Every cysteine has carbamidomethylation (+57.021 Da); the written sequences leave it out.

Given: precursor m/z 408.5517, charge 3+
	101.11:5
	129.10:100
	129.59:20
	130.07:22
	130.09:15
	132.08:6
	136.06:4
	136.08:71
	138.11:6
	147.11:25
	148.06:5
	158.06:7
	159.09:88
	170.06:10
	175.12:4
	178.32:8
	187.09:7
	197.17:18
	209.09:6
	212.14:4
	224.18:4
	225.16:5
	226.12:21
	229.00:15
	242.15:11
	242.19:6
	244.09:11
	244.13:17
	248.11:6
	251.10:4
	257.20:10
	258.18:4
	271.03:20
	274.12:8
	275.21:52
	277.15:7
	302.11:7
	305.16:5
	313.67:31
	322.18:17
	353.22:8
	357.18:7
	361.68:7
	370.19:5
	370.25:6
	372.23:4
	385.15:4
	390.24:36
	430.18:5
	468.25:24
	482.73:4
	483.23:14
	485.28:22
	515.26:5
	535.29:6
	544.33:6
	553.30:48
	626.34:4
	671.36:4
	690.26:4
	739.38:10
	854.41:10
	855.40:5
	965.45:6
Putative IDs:
  QIM[+15.9949]KPGYDKK (prob. 0.60)
  QIMKP[+15.9949]GYDKK (prob. 0.30)
Positional isomers that this scan does not fully resolve.
Protein match: G-patch domain-containing protein (CELE_T04A8.13, Q22142)
Position in protein: 17-26
Observed mass: 1222.633 Da
Fragment annotation (best match): 101.11 (immonium K), 129.10 (y1-H2O+), 129.59 (y2-NH3++), 130.09 (y1-NH3+), 136.08 (immonium Y), 138.11 (y2++), 147.11 (y1+), 242.15 (b2+), 257.20 (y2-H2O+), 258.18 (y2-NH3+), 275.21 (y2+), 277.15 (y4++), 372.23 (y3-H2O+), 390.24 (y3+), 535.29 (y4-H2O+), 553.30 (y4+), 671.36 (b6+)

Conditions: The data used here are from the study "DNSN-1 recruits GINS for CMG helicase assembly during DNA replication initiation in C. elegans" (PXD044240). Biological source: Caenorhabditis elegans. Experimental condition: material: embryo extract; extract: immunoprecipitation of GFP- or TAP-tagged protein. The digestion used trypsin. Acquisition was done on Q Exactive.